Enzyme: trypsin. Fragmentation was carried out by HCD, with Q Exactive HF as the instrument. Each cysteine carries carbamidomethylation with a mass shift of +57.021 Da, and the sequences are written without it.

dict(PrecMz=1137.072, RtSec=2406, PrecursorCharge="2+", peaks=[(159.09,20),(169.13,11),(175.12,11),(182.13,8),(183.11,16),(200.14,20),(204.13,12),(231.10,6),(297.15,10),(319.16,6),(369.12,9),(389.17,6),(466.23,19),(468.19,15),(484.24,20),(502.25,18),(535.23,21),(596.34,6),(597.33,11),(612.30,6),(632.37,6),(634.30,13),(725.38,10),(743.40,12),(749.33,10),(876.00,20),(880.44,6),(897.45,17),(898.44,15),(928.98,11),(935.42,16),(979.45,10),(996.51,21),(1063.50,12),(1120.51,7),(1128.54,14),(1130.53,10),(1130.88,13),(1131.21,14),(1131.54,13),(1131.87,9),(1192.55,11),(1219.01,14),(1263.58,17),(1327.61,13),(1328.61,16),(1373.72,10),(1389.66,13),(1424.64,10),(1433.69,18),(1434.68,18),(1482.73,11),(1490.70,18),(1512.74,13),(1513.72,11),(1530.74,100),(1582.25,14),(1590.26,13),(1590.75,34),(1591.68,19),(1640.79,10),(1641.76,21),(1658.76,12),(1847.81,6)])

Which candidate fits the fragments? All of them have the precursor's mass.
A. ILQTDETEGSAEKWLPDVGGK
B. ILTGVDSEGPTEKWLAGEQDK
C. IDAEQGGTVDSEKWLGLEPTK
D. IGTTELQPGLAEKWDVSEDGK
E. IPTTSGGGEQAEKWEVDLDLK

Answer: D, IGTTELQPGLAEKWDVSEDGK. The number of matched b and y ions is 1 for A, 1 for B, 0 for C, 13 for D and 0 for E.

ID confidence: high
Annotation:
- immonium W, 159.09
- y2+, 204.13
- internal-TE, 231.10
- y3+, 319.16
- internal-GTTE, 389.17
- b5-H2O+, 484.24
- b5+, 502.25
- y5+, 535.23
- internal-PGLAEK, 596.34
- b6-H2O+, 597.33
- y6+, 634.30
- b7-H2O+, 725.38
- b7+, 743.40
- y7+, 749.33
- b9-NH3+, 880.44
- y8+, 935.42
- y9+, 1063.50
- prec-NH3++, 1128.54
- y10+, 1192.55
- y11+, 1263.58
- y13+, 1433.69
- y13+ iso1, 1434.68
- y14-H2O+, 1512.74
- y14-NH3+, 1513.72
- y14+, 1530.74
- y15-H2O+, 1640.79
- y15-NH3+, 1641.76